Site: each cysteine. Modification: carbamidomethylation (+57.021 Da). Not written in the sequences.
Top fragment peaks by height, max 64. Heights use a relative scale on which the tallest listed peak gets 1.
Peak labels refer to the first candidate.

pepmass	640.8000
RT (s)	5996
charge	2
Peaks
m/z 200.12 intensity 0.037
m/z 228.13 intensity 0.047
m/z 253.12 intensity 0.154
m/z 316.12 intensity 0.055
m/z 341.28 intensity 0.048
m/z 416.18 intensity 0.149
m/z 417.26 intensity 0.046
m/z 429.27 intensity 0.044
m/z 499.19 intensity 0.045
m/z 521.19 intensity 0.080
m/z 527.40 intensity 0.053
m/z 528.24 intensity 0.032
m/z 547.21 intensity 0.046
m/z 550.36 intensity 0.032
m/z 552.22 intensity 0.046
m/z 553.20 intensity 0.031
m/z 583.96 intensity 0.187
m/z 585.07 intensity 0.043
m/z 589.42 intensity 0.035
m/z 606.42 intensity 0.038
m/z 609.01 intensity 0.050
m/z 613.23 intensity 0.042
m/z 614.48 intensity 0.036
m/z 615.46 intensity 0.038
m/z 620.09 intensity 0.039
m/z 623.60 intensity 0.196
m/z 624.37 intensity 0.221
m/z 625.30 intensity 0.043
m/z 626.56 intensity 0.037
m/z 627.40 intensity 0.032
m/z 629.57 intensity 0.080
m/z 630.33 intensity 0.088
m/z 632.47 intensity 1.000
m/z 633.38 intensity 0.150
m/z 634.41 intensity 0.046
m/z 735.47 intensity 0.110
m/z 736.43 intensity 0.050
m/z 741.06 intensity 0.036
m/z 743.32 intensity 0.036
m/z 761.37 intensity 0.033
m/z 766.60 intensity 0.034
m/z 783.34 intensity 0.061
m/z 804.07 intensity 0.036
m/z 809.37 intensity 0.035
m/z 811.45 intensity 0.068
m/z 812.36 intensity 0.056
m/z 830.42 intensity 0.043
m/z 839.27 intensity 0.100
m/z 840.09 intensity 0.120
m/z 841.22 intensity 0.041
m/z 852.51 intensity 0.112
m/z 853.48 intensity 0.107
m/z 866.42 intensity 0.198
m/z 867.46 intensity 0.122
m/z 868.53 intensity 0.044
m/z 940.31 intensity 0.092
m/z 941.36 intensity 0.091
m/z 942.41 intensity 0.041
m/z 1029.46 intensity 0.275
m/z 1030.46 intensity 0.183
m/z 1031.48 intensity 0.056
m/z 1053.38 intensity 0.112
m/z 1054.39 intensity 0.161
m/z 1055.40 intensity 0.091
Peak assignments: y9++ = 583.96, y8 = 1053.38, y7 = 940.31, b5 = 630.33, y6 = 811.45, y8++ = 527.40, b3 = 341.28, b2 = 228.13, y4 = 552.22, b5-NH3 = 613.23, a2 = 200.12
Candidate: NIIECVDDFR [near certain, 99%]
Molecular formula: C54H85N15O19S | Monoisotopic mass: 1279.5867 Da | Explained intensity: 14% | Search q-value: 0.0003 | Precursor neutral mass: 1279.585 Da | Order not shown by the fragments: D7-R10

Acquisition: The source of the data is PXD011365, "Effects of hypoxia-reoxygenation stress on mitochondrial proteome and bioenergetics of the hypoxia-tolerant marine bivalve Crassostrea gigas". Species: Magallana gigas. Experimental condition: material: gill mitochondria; extract: phosphoprotein-enriched mitochondrial proteins. The proteins had been digested by trypsin. Fragmentation | CID. Fragments were measured at unit resolution, so match them within 0.5 m/z.